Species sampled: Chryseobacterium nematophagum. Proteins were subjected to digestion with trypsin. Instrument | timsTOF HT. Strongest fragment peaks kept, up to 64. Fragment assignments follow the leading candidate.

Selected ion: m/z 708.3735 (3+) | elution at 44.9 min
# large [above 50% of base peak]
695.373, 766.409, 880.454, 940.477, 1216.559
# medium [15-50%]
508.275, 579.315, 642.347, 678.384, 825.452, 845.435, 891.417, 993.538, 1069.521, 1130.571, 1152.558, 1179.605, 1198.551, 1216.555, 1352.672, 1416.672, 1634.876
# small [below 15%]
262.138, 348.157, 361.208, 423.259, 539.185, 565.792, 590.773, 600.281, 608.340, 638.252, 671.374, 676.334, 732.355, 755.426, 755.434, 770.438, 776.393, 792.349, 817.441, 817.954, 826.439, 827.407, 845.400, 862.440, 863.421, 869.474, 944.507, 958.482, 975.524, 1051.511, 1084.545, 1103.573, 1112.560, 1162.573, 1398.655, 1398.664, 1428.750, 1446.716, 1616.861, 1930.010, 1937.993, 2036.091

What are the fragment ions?
423.26 -> y3 | 608.34 -> y5 | 695.37 -> y6 | 766.41 -> y7 | 880.45 -> y8 | 993.54 -> y9 | 1179.61 -> y11 | 1634.88 -> y15 | 817.95 -> y15++ | 2036.09 -> y19 | 732.36 -> b7 | 845.44 -> b8 | 944.51 -> b9 | 1130.57 -> b11 | 565.79 -> b11++ | 1428.75 -> b14 | 862.44 -> y8-H2O | 863.42 -> y8-NH3 | 975.52 -> y9-H2O | 1162.57 -> y11-NH3 | 1616.86 -> y15-H2O | 1112.56 -> b11-H2O | 817.44 -> a8

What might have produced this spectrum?
SSSNIDKLVGEINASNAYIK [firm]

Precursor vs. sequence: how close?
Against the calculated m/z of 708.3708, the error is +3.8 ppm.

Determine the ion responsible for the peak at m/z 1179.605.
At m/z 1179.605: y11, corresponding to the last 11 residues (GEINASNAYIK), charge 1+.